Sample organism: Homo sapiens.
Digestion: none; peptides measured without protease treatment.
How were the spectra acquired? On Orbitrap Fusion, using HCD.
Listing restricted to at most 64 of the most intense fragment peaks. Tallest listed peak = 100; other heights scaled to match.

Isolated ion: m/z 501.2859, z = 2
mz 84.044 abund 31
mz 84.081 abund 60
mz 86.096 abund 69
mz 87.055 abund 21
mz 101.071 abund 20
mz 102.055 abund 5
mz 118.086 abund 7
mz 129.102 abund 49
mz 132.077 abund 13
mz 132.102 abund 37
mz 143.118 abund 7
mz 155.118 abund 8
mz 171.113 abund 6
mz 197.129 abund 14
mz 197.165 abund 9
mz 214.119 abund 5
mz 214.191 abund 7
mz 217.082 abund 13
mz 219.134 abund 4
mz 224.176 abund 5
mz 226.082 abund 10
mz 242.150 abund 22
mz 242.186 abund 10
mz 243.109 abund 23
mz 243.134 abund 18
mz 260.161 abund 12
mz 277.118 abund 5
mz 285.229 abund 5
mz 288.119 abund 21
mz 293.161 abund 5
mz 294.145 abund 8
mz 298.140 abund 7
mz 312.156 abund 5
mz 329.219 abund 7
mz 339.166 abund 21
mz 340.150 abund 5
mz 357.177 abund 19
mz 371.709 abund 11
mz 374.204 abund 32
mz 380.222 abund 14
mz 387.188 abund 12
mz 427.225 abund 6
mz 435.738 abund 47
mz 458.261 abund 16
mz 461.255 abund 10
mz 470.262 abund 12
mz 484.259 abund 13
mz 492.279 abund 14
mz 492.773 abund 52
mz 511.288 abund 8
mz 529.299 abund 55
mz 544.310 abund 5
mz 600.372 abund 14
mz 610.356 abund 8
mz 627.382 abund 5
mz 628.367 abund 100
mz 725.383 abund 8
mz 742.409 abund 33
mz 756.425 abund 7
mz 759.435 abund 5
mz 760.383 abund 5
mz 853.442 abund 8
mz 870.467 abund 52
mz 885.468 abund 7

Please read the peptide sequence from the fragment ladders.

Neutral mass 1000.557 Da (precursor m/z 501.2859, 2+).

Reading the y ions from the C-terminus, with water plus a proton (19.018) as the start:
y1 132.102: +113.084 = L/I
y2 260.161: +128.059 = Q
y3 374.204: +114.043 = N
y5 544.310: +170.106 = a gap that fits A + V, or G + L/I (order open)
y7 760.383: +216.073 = a gap that fits D + T, or E + S (order open)
Intact peptide (MH+) less the final y ion: 241.18 = a gap that fits K + L/I (order open)

b ladder from the N-terminus, baseline proton = 1.007:
b2 242.186: +241.179 = a gap that fits K + L/I (order open)
b3 329.219: +87.033 = S
b4 458.261: +129.042 = E
b5 529.299: +71.038 = A
b6 628.367: +99.068 = V
b7 742.409: +114.042 = N
b8 870.467: +128.058 = Q
Interval from the last b ion to the full peptide (MH+ less H2O): 113.09 = L/I

From these steps alone: <gap 241.179>SEAVNQL. Read L as L or I.

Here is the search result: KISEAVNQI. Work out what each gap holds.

- KI: calculated 241.179, observed 241.179
The peptide's calculated mass is 1000.555 Da.

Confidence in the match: 99%
What each peak is: imm E-H2O = 84.044; imm K-NH3 = 84.081; imm L/I = 86.096; imm N = 87.055; imm Q = 101.071; imm E = 102.055; y(1) = 132.102; internal AV-CO = 143.118; internal AV = 171.113; internal VN = 214.119; a(2) = 214.191; internal SE = 217.082; b(2)-H2O = 224.176; y(2)-H2O = 242.150; b(2) = 242.186; internal NQ = 243.109; y(2)-NH3 = 243.134; y(2) = 260.161; internal SEA = 288.119; b(3) = 329.219; y(3)-NH3 = 357.177; b(7)^2+ = 371.709; y(3) = 374.204; internal SEAV = 387.188; b(8)-NH3^2+ = 427.225; b(8)^2+ = 435.738; b(4) = 458.261; precursor-H2O^2+ = 492.279; precursor-NH3^2+ = 492.773; b(5)-H2O = 511.288; b(5) = 529.299; y(5) = 544.310; a(6) = 600.372; b(6)-H2O = 610.356; b(6) = 628.367; b(7)-NH3 = 725.383; b(7) = 742.409; y(7) = 760.383; b(8)-NH3 = 853.442; b(8) = 870.467